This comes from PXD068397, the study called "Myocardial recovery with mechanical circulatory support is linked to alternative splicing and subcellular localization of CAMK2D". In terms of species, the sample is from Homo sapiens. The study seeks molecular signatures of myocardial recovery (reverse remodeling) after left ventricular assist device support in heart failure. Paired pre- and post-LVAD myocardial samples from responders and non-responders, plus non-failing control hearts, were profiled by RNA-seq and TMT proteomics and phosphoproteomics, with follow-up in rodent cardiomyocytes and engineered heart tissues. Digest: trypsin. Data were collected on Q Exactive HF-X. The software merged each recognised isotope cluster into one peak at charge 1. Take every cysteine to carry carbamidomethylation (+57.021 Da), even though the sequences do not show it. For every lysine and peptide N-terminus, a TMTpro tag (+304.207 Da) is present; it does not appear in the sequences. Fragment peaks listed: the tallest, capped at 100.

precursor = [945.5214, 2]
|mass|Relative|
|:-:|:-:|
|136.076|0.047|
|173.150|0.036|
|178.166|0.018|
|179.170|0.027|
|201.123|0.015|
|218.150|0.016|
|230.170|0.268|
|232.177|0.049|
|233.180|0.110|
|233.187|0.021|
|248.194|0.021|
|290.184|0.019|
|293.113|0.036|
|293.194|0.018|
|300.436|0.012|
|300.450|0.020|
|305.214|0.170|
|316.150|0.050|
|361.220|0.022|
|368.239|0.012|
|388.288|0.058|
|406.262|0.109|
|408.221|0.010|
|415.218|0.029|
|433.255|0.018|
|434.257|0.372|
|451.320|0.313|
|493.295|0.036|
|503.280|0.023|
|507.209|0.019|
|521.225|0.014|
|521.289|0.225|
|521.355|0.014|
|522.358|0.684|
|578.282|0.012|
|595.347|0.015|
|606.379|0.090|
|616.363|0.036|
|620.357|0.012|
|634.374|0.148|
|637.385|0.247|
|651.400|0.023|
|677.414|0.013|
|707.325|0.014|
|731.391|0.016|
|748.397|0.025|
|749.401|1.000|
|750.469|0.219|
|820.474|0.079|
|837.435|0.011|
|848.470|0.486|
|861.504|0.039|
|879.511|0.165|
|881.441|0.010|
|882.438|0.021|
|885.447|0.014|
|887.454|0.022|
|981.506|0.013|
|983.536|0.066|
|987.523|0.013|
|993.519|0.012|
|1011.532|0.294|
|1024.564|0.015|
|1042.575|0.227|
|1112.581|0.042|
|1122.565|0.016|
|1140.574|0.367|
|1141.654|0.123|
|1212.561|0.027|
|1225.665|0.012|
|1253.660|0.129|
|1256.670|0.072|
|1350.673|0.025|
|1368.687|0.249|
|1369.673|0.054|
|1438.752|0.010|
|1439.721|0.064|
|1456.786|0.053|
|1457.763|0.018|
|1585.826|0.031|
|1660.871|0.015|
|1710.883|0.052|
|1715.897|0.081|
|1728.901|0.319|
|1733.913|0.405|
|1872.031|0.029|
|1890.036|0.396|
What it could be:
#1 ESLDVYELDAK (secure)
Calculated mass: 1889.0279 Da; Mass error: +0.2 ppm; Share of listed intensity explained: 76%; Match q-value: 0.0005; Protein's organism: Homo sapiens; Measured neutral mass: 1889.028 Da
Labelled peaks: y1 = 451.320; y2 = 522.358; y3 = 637.385; y4 = 750.469; y5 = 879.511; y6 = 1042.575; y8 = 1256.670; y10 = 1456.786; b1 = 434.257; b2 = 521.289; b3 = 634.374; b4 = 749.401; b5 = 848.470; b6 = 1011.532; b7 = 1140.574; b8 = 1253.660; b9 = 1368.687; b10 = 1439.721; y3-NH3 = 620.357; y5-H2O = 861.504; y6-H2O = 1024.564; b2-H2O = 503.280; b3-H2O = 616.363; b4-H2O = 731.391; b6-H2O = 993.519; b7-H2O = 1122.565; b9-H2O = 1350.673; a1 = 406.262; a2 = 493.295; a3 = 606.379; a5 = 820.474; a6 = 983.536; a7 = 1112.581; a8 = 1225.665; precursor = 1890.036; internal SL = 201.123; internal YE = 293.113; internal SLD = 316.150; internal SLDV = 415.218; internal DVYE = 507.209; internal YELD = 521.225; Y immonium = 136.076; whole tag = 305.214